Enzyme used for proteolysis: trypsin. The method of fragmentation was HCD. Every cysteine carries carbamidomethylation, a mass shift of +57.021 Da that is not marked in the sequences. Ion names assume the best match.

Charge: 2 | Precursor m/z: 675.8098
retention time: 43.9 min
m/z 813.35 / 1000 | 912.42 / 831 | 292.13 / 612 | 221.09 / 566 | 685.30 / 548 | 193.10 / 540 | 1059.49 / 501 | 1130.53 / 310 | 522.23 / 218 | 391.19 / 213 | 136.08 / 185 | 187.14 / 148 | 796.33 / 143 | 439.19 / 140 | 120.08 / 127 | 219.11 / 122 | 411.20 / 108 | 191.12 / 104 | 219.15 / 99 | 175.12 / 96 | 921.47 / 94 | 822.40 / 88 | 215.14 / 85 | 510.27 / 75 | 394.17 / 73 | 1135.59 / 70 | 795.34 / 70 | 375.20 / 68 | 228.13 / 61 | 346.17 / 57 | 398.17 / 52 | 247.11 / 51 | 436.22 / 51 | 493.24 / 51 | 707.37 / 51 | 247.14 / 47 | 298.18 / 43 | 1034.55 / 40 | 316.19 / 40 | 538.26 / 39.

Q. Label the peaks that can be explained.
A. 120.08 Imm-F; 136.08 Imm-Y; 175.12 y1; 191.12 int AF-CO; 193.10 a2; 219.11 int AF; 219.15 int FV-CO; 221.09 b2; 228.13 int VQ; 247.14 int FV; 292.13 b3; 375.20 int FVQ; 391.19 y3; 398.17 y6-H2O++; 411.20 a4; 439.19 b4; 510.27 a5; 522.23 y4; 538.26 b5; 685.30 y5; 795.34 y6-H2O; 796.33 y6-NH3; 813.35 y6; 912.42 y7; 1059.49 y8; 1130.53 y9

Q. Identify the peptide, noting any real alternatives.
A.
1. GYAFVQYMSER - confident

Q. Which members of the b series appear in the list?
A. b2, b3, b4 and b5.

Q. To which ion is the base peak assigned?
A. The peak at m/z 813.35 belongs to y6, i.e. the last 6 residues (QYMSER), charge 1+.

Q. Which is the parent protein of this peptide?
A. RNA-binding Raly-like protein (RALYL, Q86SE5), residues 56 to 66.